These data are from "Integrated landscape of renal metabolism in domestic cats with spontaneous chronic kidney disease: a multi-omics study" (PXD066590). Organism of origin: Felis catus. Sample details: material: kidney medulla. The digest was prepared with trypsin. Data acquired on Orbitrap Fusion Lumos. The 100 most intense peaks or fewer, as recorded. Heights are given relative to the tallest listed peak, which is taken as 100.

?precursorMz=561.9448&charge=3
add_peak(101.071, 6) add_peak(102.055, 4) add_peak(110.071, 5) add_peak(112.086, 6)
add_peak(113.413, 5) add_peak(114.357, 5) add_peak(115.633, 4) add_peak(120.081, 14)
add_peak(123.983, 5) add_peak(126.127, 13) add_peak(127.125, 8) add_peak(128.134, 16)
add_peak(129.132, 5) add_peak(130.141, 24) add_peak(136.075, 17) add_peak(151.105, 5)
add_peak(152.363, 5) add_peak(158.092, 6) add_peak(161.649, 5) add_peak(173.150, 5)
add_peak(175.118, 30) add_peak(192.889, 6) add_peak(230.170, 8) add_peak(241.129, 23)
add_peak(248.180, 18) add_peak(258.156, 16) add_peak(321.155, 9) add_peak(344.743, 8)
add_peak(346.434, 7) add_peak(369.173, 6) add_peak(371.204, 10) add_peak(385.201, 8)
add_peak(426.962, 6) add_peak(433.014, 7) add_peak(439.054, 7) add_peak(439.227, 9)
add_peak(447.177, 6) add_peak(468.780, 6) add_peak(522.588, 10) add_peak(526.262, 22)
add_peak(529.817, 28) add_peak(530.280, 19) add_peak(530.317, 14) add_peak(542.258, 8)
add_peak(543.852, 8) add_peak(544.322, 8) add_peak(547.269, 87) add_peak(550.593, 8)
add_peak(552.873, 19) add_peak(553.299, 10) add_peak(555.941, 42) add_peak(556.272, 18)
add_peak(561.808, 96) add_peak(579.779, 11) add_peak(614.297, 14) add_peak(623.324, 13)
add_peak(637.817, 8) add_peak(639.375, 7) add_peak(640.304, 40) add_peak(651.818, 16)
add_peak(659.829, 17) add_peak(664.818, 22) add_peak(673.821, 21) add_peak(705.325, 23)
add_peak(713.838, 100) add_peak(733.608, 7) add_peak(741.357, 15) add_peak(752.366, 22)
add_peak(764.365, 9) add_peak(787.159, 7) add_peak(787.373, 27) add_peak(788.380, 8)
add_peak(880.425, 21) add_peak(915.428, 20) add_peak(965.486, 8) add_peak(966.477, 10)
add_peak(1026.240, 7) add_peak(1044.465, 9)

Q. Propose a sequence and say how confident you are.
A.
1. TRPREEQFNSTYR (confidence 0.99)

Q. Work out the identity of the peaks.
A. 101.07: imm(Q), 102.06: imm(E), 112.09: imm(R-NH3), 120.08: imm(F), 126.13: tag reporter, 127.13: tag reporter, 128.13: tag reporter, 129.13: tag reporter, 130.14: tag reporter, 136.08: imm(Y), 158.09: y1-NH3, 175.12: y1, 241.13: b2-NH3, 258.16: b2, 321.16: y2-NH3, 385.20: b6++, 439.23: y3, 526.26: y4, 555.94: precursor-H2O+++, 556.27: precursor-H2O+++ isotope, 579.78: b9++, 614.30: b10-H2O++, 623.32: b5-NH3, 640.30: y5, 664.82: b11-H2O++, 673.82: b11++, 705.33: y11-NH3++, 713.84: y11++, 752.37: b6-NH3, 787.37: y6, 788.38: y6 isotope, 880.43: b7-NH3, 915.43: y7, 1044.47: y8

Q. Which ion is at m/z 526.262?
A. What appears at m/z 526.262 is y4, namely the last 4 residues (STYR), charge 1+.

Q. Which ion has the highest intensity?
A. m/z 713.838 represents y11++, namely the last 11 residues (PREEQFNSTYR), charge 2+.

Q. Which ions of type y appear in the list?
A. y1, y3, y4, y5, y6, y7, y8 and y11.